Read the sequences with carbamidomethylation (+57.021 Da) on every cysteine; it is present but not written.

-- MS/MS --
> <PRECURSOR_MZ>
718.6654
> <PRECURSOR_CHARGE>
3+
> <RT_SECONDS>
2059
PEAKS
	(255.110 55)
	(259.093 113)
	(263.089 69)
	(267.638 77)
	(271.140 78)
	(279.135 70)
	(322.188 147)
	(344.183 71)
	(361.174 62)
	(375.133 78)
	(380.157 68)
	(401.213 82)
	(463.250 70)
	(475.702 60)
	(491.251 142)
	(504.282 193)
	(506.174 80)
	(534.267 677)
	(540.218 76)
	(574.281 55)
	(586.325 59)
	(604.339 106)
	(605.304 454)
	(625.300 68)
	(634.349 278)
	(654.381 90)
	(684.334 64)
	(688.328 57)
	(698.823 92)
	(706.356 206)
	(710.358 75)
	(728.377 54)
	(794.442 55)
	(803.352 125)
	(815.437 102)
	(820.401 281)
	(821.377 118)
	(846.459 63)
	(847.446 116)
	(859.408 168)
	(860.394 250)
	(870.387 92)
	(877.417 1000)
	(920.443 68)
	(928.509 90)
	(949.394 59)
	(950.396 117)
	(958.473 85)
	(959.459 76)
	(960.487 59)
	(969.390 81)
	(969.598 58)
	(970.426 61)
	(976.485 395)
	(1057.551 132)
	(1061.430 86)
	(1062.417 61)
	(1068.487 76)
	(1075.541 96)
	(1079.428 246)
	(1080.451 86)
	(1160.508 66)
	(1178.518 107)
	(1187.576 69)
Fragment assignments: 322.188 is y2 +RF, 534.267 is y4 +PD, 267.638 is y4^2, 605.304 is y5 +A, 706.356 is y6 +T, 820.401 is y7 +N, 877.417 is y8 +G, 976.485 is y9 +V, 263.089 is b2 +MM, 506.174 is b5 +DGA, 950.396 is b9, 1079.428 is b10 +E, 1178.518 is b11 +V, 859.408 is y8-18, 860.394 is y8-17, 958.473 is y9-18, 959.459 is y9-17, 1057.551 is y10-18, 1187.576 is y11-17, 1061.430 is b10-18, 1160.508 is b11-18, 259.093 is internal-EE, 271.140 is internal-VGN, 344.183 is internal-TLE, 375.133 is internal-MDGA
Interpretation: MMDGATTLEEVVGNTAPDRF
Certainty: confident, 99%
Modifications: none; Calculated mass: 2152.9769 Da; Bond coverage: 11 of 19; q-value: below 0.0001; Protein: Type IV pilus assembly ATPase PilB (pilB, Q1D098); Species: Myxococcus xanthus; Observed mass: 2152.974 Da

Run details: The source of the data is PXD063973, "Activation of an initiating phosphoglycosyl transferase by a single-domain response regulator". Species: Myxococcus xanthus DK 1622. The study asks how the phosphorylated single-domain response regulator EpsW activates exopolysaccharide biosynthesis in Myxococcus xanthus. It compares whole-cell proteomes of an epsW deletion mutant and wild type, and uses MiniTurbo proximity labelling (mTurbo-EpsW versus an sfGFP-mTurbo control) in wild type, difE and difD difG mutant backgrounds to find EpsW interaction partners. Conditions of this sample: strain: DK1622 background; material: cells. Proteolysis: trypsin. Tandem mass spectra were obtained on Orbitrap Exploris 480 by means of HCD fragmentation.